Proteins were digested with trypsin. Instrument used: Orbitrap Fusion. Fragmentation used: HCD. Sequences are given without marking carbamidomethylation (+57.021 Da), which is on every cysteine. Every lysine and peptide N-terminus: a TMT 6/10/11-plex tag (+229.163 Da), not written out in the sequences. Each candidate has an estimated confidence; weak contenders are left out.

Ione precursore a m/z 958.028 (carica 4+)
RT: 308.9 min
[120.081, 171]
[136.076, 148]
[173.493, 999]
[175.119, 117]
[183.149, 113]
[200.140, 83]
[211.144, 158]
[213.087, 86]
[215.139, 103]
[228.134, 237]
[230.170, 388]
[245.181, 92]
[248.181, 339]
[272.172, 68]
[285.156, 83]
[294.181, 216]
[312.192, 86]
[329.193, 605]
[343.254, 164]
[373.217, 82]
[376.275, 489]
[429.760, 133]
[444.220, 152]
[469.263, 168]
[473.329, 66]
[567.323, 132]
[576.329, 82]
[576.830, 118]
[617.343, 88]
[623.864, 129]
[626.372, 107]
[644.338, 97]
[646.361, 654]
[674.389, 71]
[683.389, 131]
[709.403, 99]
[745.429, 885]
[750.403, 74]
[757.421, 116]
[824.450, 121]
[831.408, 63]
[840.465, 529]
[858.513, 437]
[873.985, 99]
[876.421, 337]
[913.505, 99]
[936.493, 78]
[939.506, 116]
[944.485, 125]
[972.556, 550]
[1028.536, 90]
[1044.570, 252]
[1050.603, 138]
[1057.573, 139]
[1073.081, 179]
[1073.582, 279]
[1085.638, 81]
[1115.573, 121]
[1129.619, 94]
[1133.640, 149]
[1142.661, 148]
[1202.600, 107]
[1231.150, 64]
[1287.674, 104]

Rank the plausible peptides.
SITDVINIGIGGSDLGPLMVTEALKPYSAEGPR [0.98]

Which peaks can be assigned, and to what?
745.429 (b5), 646.361 (b4), 329.193 (y3), 972.556 (b7), 858.513 (b6), 230.170 (cleaved tag), 876.421 (y8), 1073.582 (y18^2+ M+1), 1044.570 (y17^2+), 228.134 (internal IN), 1073.081 (y18^2+), 211.144 (internal PL), 136.076 (imm(Y)), 1142.661 (b9), 824.450 (y13^2+), 175.119 (y1), 939.506 (y15^2+), 183.149 (internal PL-CO), 1287.674 (y23^2+), 215.139 (internal IT), 873.985 (y14^2+), 709.403 (y11^2+), 1129.619 (y19^2+), 617.343 (y9^2+), 285.156 (internal NIG), 200.140 (internal IN-CO), 1085.638 (b8), 272.172 (y2)

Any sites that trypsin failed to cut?
Count: 0.

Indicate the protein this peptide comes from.
Glucose-6-phosphate isomerase (GPI, P08059), residues 148 to 180 (other genes whose proteins hold it: 1).

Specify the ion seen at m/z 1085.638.
At m/z 1085.638: b8, corresponding to the first 8 residues (SITDVINI), charge 1+.